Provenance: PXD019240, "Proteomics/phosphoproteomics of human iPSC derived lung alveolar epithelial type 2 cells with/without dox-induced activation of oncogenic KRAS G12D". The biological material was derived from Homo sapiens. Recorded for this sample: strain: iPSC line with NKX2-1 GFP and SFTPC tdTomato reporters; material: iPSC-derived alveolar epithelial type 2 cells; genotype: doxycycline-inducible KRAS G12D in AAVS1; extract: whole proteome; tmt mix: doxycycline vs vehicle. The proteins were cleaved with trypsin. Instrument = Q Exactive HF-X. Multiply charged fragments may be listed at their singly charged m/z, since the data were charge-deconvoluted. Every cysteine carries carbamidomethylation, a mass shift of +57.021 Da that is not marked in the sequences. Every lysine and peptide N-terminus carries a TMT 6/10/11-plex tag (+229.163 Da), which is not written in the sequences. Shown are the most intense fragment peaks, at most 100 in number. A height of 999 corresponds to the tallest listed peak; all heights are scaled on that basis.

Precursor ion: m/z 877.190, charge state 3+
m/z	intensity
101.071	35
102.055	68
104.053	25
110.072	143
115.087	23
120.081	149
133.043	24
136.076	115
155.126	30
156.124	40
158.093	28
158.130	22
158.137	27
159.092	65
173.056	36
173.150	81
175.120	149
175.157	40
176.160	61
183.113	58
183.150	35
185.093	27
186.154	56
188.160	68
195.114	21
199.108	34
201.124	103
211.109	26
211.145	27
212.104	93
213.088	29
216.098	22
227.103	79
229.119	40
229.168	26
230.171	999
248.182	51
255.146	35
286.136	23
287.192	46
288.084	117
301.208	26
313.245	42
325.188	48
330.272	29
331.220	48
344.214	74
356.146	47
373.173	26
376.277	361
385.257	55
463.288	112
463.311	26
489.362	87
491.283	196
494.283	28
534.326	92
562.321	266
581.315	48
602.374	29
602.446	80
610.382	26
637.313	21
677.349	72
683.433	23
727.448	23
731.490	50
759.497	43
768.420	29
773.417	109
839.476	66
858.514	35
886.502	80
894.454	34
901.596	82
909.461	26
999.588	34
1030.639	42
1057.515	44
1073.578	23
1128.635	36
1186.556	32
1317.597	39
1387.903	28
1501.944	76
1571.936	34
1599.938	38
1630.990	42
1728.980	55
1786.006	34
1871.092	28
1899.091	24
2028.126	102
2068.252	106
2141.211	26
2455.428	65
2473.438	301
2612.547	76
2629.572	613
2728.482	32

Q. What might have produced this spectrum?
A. GGFAPNILENKEGLELLK (99%)

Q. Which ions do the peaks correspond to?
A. 376.277 -> y1+; 489.362 -> y2+; 602.446 -> y3+; 731.490 -> y4+; 901.596 -> y6+; 1030.639 -> y7+; 1387.903 -> y8+; 1501.944 -> y9+; 1630.990 -> y10+; 2068.252 -> y14+; 287.192 -> b1+; 344.214 -> b2+; 491.283 -> b3+; 562.321 -> b4+; 773.417 -> b6+; 886.502 -> b7+; 999.588 -> b8+; 1128.635 -> b9+; 1599.938 -> b11+; 1728.980 -> b12+; 1786.006 -> b13+; 1899.091 -> b14+; 2028.126 -> b15+; 2141.211 -> b16+; 463.288 -> a3+; 534.326 -> a4+; 1571.936 -> a11+; 1871.092 -> a14+; 2629.572 -> parent+; 325.188 -> int PNI; 102.055 -> imm(E); 120.081 -> imm(F); 230.171 -> tag ion